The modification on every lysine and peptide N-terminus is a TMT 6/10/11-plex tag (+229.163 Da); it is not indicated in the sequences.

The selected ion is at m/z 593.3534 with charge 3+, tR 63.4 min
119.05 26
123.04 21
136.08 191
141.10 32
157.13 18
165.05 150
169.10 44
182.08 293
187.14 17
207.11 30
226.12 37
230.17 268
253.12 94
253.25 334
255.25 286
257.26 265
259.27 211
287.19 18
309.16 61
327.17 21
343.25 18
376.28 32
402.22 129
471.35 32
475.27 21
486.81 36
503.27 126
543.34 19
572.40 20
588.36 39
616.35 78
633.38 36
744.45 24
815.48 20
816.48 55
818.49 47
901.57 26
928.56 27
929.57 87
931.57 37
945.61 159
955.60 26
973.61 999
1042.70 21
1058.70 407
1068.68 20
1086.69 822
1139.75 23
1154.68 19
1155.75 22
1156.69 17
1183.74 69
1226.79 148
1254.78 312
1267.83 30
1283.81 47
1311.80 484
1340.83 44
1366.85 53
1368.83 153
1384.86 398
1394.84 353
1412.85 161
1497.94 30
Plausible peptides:
1. GDTIKLPAGTIAY 99%
Modified residues: only the fixed ones; Chemical formula: C76[13C]8H138N16[15N]2O23; Calculated monoisotopic mass: 1777.0391 Da; Backbone bonds with an ion: 12 of 12; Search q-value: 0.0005
Assigned peaks: 136.08 imm Y | 141.10 int(PA-CO) | 169.10 int(PA) | 182.08 y(1) | 226.12 int(PAG) | 230.17 whole tag | 253.12 y(2) | 287.19 b(1) | 327.17 int(PAGT) | 402.22 b(2) | 471.35 int(IK) | 475.27 a(3) | 503.27 b(3) | 572.40 int(TIK) | 588.36 a(4) | 616.35 b(4) | 945.61 a(5) | 955.60 b(5)-H2O | 973.61 b(5) | 1058.70 a(6) | 1068.68 b(6)-H2O | 1086.69 b(6) | 1155.75 a(7) | 1183.74 b(7) | 1226.79 a(8) | 1254.78 b(8) | 1283.81 a(9) | 1311.80 b(9) | 1384.86 a(10) | 1394.84 b(10)-H2O | 1412.85 b(10)

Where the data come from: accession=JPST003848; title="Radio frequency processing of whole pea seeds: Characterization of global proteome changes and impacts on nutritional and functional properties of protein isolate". organism=Lathyrus oleraceus subsp. oleraceus. Recorded for this sample: material: seed protein isolate. Protease used: trypsin. These spectra were measured on Q Exactive.